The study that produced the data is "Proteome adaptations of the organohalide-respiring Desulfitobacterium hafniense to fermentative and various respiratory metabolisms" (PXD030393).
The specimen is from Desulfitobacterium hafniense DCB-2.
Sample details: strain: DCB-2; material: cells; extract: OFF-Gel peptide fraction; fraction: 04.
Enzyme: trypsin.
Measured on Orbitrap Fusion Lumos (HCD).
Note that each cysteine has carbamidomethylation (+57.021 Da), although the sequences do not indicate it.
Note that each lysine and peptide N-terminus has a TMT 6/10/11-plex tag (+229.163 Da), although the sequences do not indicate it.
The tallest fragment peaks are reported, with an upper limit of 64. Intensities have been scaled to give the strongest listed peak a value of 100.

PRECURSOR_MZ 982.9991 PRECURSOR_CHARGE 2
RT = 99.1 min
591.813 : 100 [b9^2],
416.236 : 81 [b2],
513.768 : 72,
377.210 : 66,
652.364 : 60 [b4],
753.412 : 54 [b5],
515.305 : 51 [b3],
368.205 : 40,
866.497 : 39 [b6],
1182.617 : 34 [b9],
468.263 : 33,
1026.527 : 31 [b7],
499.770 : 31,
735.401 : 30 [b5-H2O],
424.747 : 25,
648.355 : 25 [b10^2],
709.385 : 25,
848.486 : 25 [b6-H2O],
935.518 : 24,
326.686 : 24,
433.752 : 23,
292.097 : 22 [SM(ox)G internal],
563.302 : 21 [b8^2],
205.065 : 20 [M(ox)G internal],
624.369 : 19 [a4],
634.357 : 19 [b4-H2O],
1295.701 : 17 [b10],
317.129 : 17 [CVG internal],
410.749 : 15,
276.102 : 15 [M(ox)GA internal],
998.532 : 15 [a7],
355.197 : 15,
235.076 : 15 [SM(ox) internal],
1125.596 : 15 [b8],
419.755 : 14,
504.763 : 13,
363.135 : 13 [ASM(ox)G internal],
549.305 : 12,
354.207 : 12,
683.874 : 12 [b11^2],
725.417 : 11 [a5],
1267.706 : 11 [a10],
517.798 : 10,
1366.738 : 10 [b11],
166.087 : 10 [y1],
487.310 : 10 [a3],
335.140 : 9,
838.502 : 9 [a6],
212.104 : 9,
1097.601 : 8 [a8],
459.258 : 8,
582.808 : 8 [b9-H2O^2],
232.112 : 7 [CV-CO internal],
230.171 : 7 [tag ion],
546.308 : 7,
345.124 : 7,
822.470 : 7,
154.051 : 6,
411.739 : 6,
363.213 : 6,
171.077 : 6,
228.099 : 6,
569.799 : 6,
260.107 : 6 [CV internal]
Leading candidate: ADVHTICVGLAASM(ox)GAF (firm, 99%)
Formula: C82[13C]4H138N21[15N]O26S2
Theoretical neutral mass: 1963.9699 Da
Cleavages seen: 11 of 16
Measured neutral mass: 1963.984 Da
Termini: one end was not made by the enzyme
Stretches of unproven order: A1-D2, A12-A16